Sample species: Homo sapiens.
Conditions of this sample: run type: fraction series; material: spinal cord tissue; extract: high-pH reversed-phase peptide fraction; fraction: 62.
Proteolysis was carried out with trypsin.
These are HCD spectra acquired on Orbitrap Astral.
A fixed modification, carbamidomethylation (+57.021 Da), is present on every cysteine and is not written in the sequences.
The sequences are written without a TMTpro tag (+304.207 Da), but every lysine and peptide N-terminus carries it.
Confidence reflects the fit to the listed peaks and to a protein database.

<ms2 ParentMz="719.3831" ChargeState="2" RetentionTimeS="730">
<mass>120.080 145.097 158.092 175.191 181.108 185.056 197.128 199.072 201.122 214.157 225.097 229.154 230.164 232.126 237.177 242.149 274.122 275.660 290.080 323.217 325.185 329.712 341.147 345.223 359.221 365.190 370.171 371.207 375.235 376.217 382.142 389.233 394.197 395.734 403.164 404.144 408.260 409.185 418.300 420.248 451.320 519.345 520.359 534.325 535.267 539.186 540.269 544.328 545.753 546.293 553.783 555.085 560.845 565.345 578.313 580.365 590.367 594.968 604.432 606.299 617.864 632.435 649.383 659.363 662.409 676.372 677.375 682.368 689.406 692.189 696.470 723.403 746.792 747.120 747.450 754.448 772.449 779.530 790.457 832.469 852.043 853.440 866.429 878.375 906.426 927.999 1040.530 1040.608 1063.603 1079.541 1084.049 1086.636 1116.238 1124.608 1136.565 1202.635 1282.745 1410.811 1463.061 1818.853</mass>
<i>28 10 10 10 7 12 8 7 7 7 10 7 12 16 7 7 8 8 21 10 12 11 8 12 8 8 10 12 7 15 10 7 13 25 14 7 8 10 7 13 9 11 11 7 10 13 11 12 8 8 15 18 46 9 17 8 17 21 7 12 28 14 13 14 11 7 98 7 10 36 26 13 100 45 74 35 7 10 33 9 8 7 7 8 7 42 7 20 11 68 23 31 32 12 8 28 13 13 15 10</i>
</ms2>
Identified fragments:
420.248 b1
578.313 b3
649.383 a4
659.363 b4-H2O
677.375 b4
772.449 b5-H2O
790.457 b5
1079.541 b7
ID: DGTVLCELIN (very likely, 95%)
Mods: only the fixed ones | Formula: C55[13C]7H105N13[15N]2O21S | Theoretical neutral mass: 1436.7506 Da | Error: +0.7 ppm | Explained intensity: 16% | Bond coverage: 5 of 9 | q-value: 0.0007 | Protein match: Transgelin-2 (TAGLN2, P37802) | Residues: 58-67 | Protein's organism: Homo sapiens | Neutral mass: 1436.752 Da